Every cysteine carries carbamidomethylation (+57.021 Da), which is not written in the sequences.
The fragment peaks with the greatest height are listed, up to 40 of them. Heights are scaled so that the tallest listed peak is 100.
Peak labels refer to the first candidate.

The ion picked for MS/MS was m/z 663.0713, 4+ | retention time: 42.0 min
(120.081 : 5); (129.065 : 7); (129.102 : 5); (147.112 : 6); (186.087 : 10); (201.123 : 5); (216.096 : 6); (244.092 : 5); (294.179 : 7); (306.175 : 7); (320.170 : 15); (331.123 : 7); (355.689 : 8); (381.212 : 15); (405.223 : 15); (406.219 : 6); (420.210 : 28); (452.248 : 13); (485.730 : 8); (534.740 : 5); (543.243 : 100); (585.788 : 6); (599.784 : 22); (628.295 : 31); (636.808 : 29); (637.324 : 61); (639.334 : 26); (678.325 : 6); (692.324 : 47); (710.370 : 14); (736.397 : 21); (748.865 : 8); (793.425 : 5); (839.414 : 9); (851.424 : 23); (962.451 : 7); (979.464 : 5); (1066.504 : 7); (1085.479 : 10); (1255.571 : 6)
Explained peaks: b9++ 543.243, y6+ 637.324, b12++ 692.324, b11++ 628.295, b7++ 420.210, b5+ 639.334, y8+ 851.424, b10++ 599.784, y7+ 736.397, b5++ 320.170, b3+ 405.223, y3+ 381.212, b6+ 710.370, y4+ 452.248, b9+ 1085.479, int. GQ 186.087, b7+ 839.414, b13++ 748.865, b8++ 485.730, b6++ 355.689, y2+ 294.179, y9-NH3+ 962.451, int. SQD 331.123, y10+ 1066.504, int. SQ 216.096, y1+ 147.112, int. QD 244.092, int. LS 201.123, y1-H2O+ 129.102, imm. F 120.081
Possible identities:
1. RFTPHAEMDLGQLSSQDVGQASFK (99%)
Cleavages seen: 18 of 23
Source protein: tRNA (adenine(37)-N6)-methyltransferase (TRMO, Q9BU70)
Position in protein: 340-363
Species: Homo sapiens
Stretches of unproven order: R1-T3, P4-H5, S15-Q16, G19-Q20

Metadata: The sample analysed here came from Homo sapiens. Ions fragmented via HCD.